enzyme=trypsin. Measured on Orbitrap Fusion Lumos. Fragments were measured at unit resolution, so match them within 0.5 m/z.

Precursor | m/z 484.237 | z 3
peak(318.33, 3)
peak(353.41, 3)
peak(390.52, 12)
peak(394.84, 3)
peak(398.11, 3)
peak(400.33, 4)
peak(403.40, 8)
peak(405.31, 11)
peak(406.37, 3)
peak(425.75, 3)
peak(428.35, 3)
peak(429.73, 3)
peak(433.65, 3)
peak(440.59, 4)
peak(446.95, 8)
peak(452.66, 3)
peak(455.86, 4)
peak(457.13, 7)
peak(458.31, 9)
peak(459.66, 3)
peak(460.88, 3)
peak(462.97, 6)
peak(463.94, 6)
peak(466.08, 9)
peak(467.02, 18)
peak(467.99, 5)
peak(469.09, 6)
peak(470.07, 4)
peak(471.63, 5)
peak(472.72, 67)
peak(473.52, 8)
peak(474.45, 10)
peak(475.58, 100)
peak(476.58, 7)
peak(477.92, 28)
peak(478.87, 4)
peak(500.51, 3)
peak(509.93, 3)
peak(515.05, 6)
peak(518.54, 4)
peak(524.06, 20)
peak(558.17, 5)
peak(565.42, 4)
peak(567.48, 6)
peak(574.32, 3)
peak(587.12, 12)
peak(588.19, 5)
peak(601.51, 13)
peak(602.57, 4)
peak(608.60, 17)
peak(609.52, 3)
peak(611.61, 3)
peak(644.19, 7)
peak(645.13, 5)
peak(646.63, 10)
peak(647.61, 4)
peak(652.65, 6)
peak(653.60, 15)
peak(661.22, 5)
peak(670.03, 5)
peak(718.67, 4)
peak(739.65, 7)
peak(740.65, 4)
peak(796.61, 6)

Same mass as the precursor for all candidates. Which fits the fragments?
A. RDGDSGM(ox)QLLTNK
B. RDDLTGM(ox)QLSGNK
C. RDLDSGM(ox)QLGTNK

Choice B, RDDLTGM(ox)QLSGNK. Tally of matched b and y ions: 5 for A, 13 for B and 6 for C.

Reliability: 99%
Annotation: 318.33 [y3] | 403.40 [b7²⁺] | 405.31 [y4] | 406.37 [y4 M+1] | 458.31 [b8-H2O²⁺] | 518.54 [y5] | 524.06 [b9²⁺ or y10-H2O²⁺] | 587.12 [b11-H2O²⁺] | 601.51 [b5] | 602.57 [b5 M+1] | 646.63 [y6] | 647.61 [y6 M+1]